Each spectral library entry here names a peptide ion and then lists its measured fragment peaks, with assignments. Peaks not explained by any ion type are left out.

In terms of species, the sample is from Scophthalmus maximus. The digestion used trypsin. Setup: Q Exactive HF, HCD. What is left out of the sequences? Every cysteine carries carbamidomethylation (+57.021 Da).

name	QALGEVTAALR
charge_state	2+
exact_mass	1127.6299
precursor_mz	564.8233
m/e Abundance annotation
1000.571 7 y10
929.539 54 y9
816.455 76 y8
759.440 14 y7
630.392 41 y6
555.818 100 parent-H2O++
531.326 31 y5
482.226 7 b5-NH3
430.277 12 y4
359.242 6 y3
353.184 14 b4-NH3
313.187 11 b3
300.156 9 int(LGE)
296.162 11 b3-NH3
288.202 8 y2
201.124 6 int(VT)
200.103 24 b2
187.072 11 int(GE)
182.093 17 b2-H2O
175.119 24 y1
172.108 21 a2
171.115 5 int(LG)
143.118 10 int(LG-CO)
//
Confidence: high

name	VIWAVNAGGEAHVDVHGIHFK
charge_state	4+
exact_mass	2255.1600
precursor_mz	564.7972
m/e Abundance annotation
1051.572 9 y9
952.503 11 y8
935.473 5 y8-NH3
929.974 26 y18++ 13C
929.468 21 y18++
893.951 38 y17++
844.419 53 y16++
837.467 8 y7
835.907 11 y16-NH3++
835.414 5 y16-H2O++
787.396 38 y15++
751.881 41 y14++
738.404 6 y6
723.868 11 y13++ 13C
723.367 11 y13++
682.012 5 y19+++
601.347 13 y5
594.820 6 y10++
470.278 7 b4
431.238 11 y3
419.241 13 y7++
399.241 4 b3
357.191 6 int(WAV)
294.181 9 y2
258.123 42 int(WA)
230.130 23 int(WA-CO)
214.118 9 int(VN)
213.160 28 b2
185.165 100 a2
171.113 11 int(AV)
159.092 68 imm(W)
147.113 7 y1
143.118 41 int(AV-CO)
130.086 6 y1-NH3
129.103 9 y1-H2O
120.081 18 imm(F)
110.071 14 imm(H)
//
Confidence: high